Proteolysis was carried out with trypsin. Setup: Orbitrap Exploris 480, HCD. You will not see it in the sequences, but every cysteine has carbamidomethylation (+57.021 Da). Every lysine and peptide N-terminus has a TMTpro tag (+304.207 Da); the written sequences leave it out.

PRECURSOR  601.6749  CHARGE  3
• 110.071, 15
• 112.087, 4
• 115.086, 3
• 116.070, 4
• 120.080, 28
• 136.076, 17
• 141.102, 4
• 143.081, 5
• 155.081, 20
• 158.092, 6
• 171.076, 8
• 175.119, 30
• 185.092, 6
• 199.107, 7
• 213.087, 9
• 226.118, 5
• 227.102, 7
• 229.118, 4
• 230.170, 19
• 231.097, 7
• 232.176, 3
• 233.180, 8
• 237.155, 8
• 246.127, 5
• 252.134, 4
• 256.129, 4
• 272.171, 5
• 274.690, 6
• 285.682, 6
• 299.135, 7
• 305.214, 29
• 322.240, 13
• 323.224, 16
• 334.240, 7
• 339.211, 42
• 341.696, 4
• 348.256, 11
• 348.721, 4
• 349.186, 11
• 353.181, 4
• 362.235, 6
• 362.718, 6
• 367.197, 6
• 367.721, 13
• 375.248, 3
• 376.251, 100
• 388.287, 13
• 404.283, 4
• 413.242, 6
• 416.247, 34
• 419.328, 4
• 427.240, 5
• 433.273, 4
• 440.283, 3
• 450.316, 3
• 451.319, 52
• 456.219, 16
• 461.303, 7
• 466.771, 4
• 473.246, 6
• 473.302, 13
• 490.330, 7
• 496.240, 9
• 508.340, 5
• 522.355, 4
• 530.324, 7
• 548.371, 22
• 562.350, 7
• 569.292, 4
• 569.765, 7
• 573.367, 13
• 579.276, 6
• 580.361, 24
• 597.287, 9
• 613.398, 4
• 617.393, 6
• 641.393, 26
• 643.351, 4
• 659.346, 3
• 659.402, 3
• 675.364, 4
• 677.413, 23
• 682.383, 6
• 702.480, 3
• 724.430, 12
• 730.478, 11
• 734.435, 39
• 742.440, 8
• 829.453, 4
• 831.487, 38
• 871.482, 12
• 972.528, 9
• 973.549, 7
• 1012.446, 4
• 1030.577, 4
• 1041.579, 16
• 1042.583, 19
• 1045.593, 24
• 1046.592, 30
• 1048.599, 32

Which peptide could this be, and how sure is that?
  APPATETPGPEK 99%

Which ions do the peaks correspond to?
[(252.134, "internal PGP"), (256.129, "internal TPG"), (305.214, "whole tag"), (339.211, "y3^2"), (348.256, "a1"), (353.181, "internal TPGP"), (367.197, "internal PPAT"), (367.721, "y4^2"), (376.251, "b1"), (416.247, "y5^2"), (451.319, "y1"), (466.771, "y6^2"), (473.302, "b2"), (496.240, "internal PPATE"), (562.350, "y2-H2O"), (580.361, "y2"), (597.287, "internal PPATET"), (613.398, "a4"), (641.393, "b4"), (659.402, "y3-H2O"), (677.413, "y3"), (724.430, "b5-H2O"), (734.435, "y4"), (742.440, "b5"), (831.487, "y5"), (871.482, "b6"), (972.528, "b7")]

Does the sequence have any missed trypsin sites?
Zero.

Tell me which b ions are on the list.
b1, b2, b4, b5, b6 and b7.

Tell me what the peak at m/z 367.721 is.
The peak at m/z 367.721 belongs to y4^2, i.e. the last 4 residues (GPEK), charge 2+.